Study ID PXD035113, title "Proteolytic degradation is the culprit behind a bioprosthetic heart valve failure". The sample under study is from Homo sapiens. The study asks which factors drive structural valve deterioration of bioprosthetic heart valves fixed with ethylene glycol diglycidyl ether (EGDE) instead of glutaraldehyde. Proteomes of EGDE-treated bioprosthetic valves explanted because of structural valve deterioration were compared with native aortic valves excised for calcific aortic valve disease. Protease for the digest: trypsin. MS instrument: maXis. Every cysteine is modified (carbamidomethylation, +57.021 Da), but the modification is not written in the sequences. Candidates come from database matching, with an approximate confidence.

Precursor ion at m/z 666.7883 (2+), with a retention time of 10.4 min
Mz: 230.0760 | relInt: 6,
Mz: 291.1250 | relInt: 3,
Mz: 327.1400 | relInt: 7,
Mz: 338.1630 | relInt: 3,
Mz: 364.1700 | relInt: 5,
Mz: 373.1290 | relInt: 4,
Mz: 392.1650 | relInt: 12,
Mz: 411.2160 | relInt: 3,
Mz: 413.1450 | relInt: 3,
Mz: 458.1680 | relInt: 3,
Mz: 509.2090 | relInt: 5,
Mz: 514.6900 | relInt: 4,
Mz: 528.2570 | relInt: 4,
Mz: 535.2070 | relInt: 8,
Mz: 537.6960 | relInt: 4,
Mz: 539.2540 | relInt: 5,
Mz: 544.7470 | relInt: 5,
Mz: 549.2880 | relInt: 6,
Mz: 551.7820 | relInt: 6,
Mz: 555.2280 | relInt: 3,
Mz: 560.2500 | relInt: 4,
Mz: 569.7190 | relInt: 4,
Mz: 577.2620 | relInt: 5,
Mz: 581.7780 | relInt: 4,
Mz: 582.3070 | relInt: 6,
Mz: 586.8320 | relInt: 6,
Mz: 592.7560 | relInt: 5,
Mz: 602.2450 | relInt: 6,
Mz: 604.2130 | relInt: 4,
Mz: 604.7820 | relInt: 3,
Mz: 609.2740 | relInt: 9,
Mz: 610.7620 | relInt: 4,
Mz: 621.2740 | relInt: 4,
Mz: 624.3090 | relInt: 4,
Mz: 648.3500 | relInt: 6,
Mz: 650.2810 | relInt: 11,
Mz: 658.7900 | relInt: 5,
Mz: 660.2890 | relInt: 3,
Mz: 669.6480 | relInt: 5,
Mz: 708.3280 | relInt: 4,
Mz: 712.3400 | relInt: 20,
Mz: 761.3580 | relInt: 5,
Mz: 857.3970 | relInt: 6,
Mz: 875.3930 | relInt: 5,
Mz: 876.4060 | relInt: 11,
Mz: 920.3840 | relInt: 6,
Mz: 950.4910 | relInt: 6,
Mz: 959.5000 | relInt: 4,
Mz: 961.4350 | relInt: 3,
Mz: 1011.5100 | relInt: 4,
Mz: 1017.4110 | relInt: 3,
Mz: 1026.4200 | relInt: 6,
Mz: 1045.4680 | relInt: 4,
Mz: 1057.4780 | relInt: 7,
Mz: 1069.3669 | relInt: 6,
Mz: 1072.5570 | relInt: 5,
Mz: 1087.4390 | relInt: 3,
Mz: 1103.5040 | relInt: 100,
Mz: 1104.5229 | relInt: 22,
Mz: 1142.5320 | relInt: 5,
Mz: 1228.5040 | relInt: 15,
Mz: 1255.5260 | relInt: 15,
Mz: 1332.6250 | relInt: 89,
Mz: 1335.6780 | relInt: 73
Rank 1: DNPMYYCNKK
Reliability: high, 99%
Other possibilities: -
Elemental formula: C57H85N15O18S2
Precursor error: -1.3 ppm
Explained intensity: 26%
Taxon: Homo sapiens
Order not shown by the fragments: P3-M4, Y6-K10
Interpreted peaks: 1103.5040 = y8; 712.3400 = y5; 392.1650 = int PMY; 609.2740 = y9 2+; 230.0760 = b2; 875.3930 = y6; 604.2130 = b5-NH3; 555.2280 = int PMYY; 458.1680 = b4